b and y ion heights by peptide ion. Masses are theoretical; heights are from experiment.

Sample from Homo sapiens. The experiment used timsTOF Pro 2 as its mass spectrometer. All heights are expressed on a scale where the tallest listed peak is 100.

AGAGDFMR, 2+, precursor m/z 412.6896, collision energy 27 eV
306.159	69 y2+
453.228	100 y3+
568.255	61 y4+
625.276	45 y5+
696.313	49 y6+
753.335	67 y7+

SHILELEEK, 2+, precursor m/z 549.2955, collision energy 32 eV
338.182	76 b3+
405.198	51 y3+
451.266	96 b4+
518.282	44 y4+
580.309	73 b5+
647.325	60 y5+
693.393	100 b6+
760.409	52 y6+
822.436	60 b7+
873.493	26 y7+
951.478	59 b8+
1010.552	25 y8+

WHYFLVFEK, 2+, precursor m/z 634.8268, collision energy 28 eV
276.155	33 y2+
324.146	69 b2+
423.224	55 y3+
487.209	41 b3+
522.292	27 y4+
634.277	33 b4+
635.376	24 y5+
747.361	33 b5+
782.445	53 y6+
846.430	30 b6+
945.508	100 y7+
993.498	34 b7+
1082.567	32 y8+
1122.541	26 b8+

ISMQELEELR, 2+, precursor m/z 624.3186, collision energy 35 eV
417.246	55 y3+
546.288	29 y4+
659.372	45 y5+
702.349	37 b6+
788.415	79 y6+
831.392	24 b7+
916.473	89 y7+
1047.514	33 y8+
1134.546	100 y9+

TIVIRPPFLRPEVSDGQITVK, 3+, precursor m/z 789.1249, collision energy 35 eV
314.207	61 b3+
347.229	65 y3+
583.393	76 b5+
597.380	69 b10++
645.393	94 y6+
759.961	100 b13++
860.991	97 b15++
889.502	90 b16++
891.991	94 y16++
953.531	97 b17++
1076.118	60 y19++

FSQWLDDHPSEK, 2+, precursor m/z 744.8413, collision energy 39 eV
363.187	27 y3+
460.240	100 y4+
549.246	14 b4+
597.299	47 y5+
662.330	17 b5+
712.326	21 y6+
777.357	8 b6+
827.353	46 y7+
892.384	13 b7+
940.437	37 y8+
1029.443	6 b8+
1126.495	18 b9+
1126.516	13 y9+
1213.527	26 b10+
1254.575	14 y10+
1341.607	14 y11+
1342.570	17 b11+

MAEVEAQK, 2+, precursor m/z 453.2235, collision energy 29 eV
275.171	100 y2+
346.208	84 y3+
475.251	64 y4+
574.320	18 y5+
631.276	73 b6+
703.362	67 y6+
774.399	73 y7+

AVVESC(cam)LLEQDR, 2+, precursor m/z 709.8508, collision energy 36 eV
399.224	94 b4+
418.204	46 y3+
547.247	100 y4+
646.286	56 b6+
660.331	57 y5+
759.371	51 b7+
773.415	75 y6+
933.446	57 y7+
1020.478	77 y8+
1129.556	87 b10+
1149.521	77 y9+
1248.589	47 y10+

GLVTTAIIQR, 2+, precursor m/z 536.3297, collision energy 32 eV
371.229	72 b4+
416.262	62 y3+
472.277	47 b5+
529.346	100 y4+
600.383	81 y5+
701.430	74 y6+
802.478	88 y7+
901.547	63 y8+

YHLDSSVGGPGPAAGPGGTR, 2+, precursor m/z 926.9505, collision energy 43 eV
544.284	52 y6+
616.273	100 b5+
783.411	55 y9+
802.373	16 b7+
840.432	80 y10+
859.394	55 b8+
916.416	50 b9+
994.506	40 y12+
1051.528	54 y13+
1150.596	49 y14+
1167.543	89 b12+